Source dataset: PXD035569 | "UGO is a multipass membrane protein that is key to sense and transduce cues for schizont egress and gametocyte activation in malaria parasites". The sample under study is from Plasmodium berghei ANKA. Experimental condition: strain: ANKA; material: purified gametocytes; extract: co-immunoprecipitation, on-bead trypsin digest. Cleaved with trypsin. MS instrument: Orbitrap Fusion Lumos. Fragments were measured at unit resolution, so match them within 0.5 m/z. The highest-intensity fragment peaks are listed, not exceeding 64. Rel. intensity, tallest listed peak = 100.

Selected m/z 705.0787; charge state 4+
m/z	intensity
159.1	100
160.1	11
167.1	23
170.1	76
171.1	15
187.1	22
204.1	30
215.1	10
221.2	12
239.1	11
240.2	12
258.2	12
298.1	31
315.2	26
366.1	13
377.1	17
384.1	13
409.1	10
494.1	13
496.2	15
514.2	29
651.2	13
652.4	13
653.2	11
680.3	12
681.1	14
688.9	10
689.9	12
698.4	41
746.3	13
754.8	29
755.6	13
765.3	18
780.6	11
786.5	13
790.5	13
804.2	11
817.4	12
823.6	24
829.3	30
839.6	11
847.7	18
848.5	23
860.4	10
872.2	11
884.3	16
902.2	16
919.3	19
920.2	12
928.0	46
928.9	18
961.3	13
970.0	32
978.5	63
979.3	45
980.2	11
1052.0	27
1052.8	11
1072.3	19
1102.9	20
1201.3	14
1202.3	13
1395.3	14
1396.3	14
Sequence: WQQGNTFTC(cam)SVLH(cam)EGLHNHHTEK
Match confidence: 65%
Other contenders: WQQGNTFTC(cam)SVLHE(cam)GLHNHHTEK, probability 10%
The peaks do not settle the modification site.
Observed mass: 2816.286 Da
Peak labels (first sequence): 377.1 y3, 514.2 y4, 651.2 y5, 765.3 y6, 698.4 y11++, 754.8 y12++, 928.0 y15++, 978.5 y16++, 1052.0 y17++, 1102.9 y18++, 315.2 b2, 496.2 y4-H2O, 298.1 b2-NH3, 902.2 y7 or b15++, 159.1 Imm-W